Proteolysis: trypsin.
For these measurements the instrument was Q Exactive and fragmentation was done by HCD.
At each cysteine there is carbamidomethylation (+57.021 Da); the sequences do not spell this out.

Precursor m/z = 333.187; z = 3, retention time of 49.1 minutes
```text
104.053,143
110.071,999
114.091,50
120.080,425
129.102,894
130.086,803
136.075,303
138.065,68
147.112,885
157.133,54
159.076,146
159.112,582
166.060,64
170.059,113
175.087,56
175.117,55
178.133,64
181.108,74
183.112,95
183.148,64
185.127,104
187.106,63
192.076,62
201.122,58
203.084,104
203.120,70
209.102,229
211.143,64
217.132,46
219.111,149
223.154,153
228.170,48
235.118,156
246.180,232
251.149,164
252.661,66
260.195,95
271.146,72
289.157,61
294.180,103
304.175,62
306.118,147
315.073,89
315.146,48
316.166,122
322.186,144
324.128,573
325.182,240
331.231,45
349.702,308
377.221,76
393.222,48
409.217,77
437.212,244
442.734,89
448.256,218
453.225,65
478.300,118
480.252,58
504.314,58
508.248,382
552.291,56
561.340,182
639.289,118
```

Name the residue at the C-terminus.
The residue is lysine (K).

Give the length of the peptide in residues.
It has 9 residues.

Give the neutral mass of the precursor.
The m/z less the proton mass (1.00728), all multiplied by 3, is 996.539 Da.

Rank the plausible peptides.
LDAHIAMVK
Confidence in the match: secure

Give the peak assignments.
{"immonium H": 110.071, "y1-H2O": 129.102, "y1": 147.112, "y1-NH3": 130.086, "internal DAH": 324.128, "y6++": 349.702, "b4": 437.212, "y2": 246.180, "y4": 448.256, "y5": 561.340, "b4++": 219.111, "internal AHI": 322.186, "immonium M": 104.053, "internal IAM": 316.166, "y8++": 442.734, "a4": 409.217, "y3": 377.221, "internal HIAM": 453.225, "a2": 201.122, "internal AHIA": 393.222, "y2-H2O": 228.170}